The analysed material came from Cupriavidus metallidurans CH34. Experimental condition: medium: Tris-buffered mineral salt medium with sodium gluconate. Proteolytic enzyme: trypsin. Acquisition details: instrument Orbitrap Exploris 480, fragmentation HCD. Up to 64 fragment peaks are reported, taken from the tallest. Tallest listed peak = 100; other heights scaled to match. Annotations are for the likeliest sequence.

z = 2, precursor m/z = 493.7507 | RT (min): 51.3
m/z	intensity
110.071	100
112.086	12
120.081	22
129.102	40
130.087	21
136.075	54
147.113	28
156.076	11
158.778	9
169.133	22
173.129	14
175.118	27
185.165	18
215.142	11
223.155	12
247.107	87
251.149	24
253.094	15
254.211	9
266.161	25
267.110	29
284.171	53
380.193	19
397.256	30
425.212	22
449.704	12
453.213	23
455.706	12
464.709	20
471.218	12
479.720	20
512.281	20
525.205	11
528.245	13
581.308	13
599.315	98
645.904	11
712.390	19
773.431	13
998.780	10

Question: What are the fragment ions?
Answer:
* 147.11 = y1 +K
* 284.17 = y2 +H
* 397.26 = y3 +L
* 512.28 = y4 +D
* 599.32 = y5 +S
* 129.10 = y1-H2O
* 130.09 = y1-NH3
* 266.16 = y2-H2O
* 581.31 = y5-H2O
* 247.11 = a2
* 223.16 = int(LH-CO)
* 251.15 = int(LH)
* 110.07 = imm. H
* 136.08 = imm. Y

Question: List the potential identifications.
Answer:
#1 [-17.0265]-QYLSDLHK - 0.99

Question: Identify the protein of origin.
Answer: L,D-TPase catalytic domain-containing protein (Rmet_3815, Q1LGP1), residues 112 to 119.

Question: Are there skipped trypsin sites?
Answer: No, none.

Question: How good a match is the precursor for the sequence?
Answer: The expected m/z is 493.7507, making the error 0.0 ppm.

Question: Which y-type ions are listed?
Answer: y1, y2, y3, y4 and y5.